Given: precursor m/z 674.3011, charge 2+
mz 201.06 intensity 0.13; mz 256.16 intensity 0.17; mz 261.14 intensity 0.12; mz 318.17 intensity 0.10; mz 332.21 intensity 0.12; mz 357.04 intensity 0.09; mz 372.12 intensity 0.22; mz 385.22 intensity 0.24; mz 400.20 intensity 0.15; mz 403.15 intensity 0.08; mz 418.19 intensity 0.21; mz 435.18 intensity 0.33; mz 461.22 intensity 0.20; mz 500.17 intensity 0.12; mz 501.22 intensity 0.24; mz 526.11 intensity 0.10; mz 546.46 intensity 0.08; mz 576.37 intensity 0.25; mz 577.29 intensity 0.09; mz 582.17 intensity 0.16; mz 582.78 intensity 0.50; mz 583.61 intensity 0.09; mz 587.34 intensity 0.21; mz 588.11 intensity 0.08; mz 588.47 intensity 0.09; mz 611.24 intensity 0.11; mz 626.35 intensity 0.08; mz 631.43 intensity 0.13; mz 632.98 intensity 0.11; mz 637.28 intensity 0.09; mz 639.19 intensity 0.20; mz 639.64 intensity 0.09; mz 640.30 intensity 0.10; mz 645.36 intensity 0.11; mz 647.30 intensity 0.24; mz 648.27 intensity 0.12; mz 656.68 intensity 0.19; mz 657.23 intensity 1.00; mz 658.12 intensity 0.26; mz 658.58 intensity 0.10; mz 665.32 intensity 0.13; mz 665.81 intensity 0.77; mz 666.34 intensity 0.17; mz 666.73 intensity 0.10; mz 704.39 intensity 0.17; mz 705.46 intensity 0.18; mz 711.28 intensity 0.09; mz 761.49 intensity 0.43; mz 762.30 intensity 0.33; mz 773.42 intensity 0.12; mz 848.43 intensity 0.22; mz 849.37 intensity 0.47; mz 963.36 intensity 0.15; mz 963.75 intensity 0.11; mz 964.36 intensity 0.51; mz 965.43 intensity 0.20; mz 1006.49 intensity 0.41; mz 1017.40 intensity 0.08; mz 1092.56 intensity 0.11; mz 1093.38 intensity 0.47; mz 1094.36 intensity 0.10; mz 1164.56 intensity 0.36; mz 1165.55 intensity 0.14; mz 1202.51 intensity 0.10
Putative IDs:
1. ALAEDSGGADEGGAK: 99%
Modifications: none
Chemical formula: C53H86N16O25
Monoisotopic mass: 1346.5950 Da
Precursor mass error: -5.5 ppm
Taxon: Prymnesium parvum
Neutral mass: 1346.588 Da
Fragment annotation:
b3: 256.16
y4: 332.21
b4: 385.22
y5: 461.22
b5: 500.17
y6: 576.37
y6 13C: 577.29
b6: 587.34
b7-H2O: 626.35
y7: 647.30
y7 13C: 648.27
parent-H2O++: 665.32
y8: 704.39
y9: 761.49
y10: 848.43
y11: 963.36
y12: 1092.56

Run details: In terms of species, the sample is from Prymnesium parvum. Sample conditions: strain: 12B1; material: lyophilized cell pellet; extract: tryptic peptides (urea/SDS lysate). Proteins were cut into peptides with trypsin. Precursors were fragmented using CID; instrument: Orbitrap Fusion. Fragment tolerance: 0.5 m/z.